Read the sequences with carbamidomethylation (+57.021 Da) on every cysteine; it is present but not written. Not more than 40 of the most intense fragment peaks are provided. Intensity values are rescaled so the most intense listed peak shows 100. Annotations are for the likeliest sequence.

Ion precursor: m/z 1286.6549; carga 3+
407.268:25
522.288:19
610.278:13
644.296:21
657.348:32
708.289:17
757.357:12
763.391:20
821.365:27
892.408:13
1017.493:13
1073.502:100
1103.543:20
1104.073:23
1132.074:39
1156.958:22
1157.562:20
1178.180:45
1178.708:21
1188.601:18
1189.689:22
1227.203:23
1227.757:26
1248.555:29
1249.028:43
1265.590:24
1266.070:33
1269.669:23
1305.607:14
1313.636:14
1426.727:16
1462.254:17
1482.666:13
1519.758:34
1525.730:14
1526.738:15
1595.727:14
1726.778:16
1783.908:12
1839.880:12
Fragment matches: 1132.074 [y20++], 657.348 [y10++], 821.365 [b7], 407.268 [y3], 763.391 [y12++], 1157.562 [y9], 522.288 [y4], 708.289 [b6], 1526.738 [y12 M+1], 1595.727 [b14], 1525.730 [y12], 1482.666 [b13], 757.357 [b7-CH4SO]
Best match: DPNPM[+15.9949]HIDATFNIIGPGIVLSNPDRPCHQIDLFK
Probability: 0.90
Chemical formula: C171H265N47O51S2
Matched intensity: 29%
Bond coverage: 9 of 33
Source protein: Glycine amidinotransferase, mitochondrial (GATM, P50440)
Position in protein: 298-331
Organism: Homo sapiens
Order taken from the database: D1-H6, D8-I13, G15-N22, P23-D24, P26-I30, L32-K34

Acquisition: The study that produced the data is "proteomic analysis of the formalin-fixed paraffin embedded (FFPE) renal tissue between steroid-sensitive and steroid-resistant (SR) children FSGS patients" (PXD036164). The biological source of the sample is Homo sapiens. The proteins were cleaved with trypsin. Note that the data were acquired on Q Exactive HF with HCD fragmentation.